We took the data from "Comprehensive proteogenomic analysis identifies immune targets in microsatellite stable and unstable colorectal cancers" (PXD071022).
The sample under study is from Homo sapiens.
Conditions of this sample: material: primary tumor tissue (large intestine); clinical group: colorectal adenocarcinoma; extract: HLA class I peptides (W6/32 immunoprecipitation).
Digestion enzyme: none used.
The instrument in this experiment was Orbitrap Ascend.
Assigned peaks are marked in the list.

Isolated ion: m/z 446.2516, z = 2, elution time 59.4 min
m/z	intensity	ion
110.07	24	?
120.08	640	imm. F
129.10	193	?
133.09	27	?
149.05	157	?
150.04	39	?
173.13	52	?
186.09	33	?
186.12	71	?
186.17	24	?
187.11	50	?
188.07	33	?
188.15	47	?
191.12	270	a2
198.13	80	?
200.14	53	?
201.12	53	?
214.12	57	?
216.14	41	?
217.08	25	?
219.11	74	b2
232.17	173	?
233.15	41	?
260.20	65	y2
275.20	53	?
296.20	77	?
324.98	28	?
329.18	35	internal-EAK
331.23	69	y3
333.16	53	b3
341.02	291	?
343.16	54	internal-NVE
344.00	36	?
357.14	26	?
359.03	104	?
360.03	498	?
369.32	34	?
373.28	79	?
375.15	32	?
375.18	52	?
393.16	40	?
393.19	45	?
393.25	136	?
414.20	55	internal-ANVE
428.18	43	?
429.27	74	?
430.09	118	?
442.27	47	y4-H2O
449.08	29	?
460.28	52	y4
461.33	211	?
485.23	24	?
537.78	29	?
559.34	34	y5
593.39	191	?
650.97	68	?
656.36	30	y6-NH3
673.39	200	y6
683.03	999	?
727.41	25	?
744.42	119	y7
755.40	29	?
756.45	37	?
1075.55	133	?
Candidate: FANVEAKL
Est. probability: 90%
Lower-ranked matches: FANVIEKA - 10%
More than one sequence is compatible with the scan.
Modifications: none
Explained intensity: 27%
Cleavages seen: 6 of 7
Protein match: WASH complex subunit 4 (WASHC4, Q2M389)
Organism: Homo sapiens
Measured neutral mass: 890.489 Da
Residues the ladder does not order: K7-L8